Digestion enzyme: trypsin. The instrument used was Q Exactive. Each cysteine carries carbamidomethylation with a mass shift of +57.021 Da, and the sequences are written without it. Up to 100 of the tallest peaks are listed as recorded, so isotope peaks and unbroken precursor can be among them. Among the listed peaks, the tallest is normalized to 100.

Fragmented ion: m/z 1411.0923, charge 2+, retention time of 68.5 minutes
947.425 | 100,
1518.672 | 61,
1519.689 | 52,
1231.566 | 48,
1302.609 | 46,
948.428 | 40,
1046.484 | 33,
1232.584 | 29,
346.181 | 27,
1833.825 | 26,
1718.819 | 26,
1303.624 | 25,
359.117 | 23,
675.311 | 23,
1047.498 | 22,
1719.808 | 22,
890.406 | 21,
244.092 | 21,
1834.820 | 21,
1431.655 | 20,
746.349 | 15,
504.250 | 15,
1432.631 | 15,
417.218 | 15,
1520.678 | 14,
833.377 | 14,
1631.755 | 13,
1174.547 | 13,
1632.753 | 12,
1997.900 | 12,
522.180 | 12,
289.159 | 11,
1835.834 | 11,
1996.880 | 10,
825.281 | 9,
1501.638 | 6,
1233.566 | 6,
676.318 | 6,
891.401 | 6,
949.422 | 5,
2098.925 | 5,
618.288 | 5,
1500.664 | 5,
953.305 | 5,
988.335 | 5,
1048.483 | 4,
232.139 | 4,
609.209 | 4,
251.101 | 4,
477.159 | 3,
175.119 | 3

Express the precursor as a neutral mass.
2820.170 Da, from (m/z − 1.00728) × 2.

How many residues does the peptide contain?
The peptide is 29 residues long.

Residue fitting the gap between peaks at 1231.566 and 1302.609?
Delta = 71.043; match: alanine (A) (residue mass 71.037).

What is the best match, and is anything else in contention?
NEDYSDTYDSLSEAGQVGGSAGNSAGGGR
Probability correct: 99%
Other contenders: none in contention

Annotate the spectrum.
175.119 is y1; 232.139 is y2; 289.159 is y3; 346.181 is y4; 417.218 is y5; 504.250 is y6; 618.288 is y7; 675.311 is y8; 746.349 is y9; 833.377 is y10; 890.406 is y11; 947.425 is y12; 1046.484 is y13; 1174.547 is y14; 1231.566 is y15; 1302.609 is y16; 1431.655 is y17; 1518.672 is y18; 1631.755 is y19; 1718.819 is y20; 1833.825 is y21; 1996.880 is y22; 244.092 is b2; 359.117 is b3; 522.180 is b4; 609.209 is b5; 825.281 is b7; 988.335 is b8; 1500.664 is y18-H2O; 1501.638 is y18-NH3; 251.101 is internal YS; 676.318 is y8 iso1; 948.428 is y12 iso1; 1632.753 is y19 iso1; 1719.808 is y20 iso1; 1834.820 is y21 iso1; 1835.834 is y21 iso2; 1997.900 is y22 iso1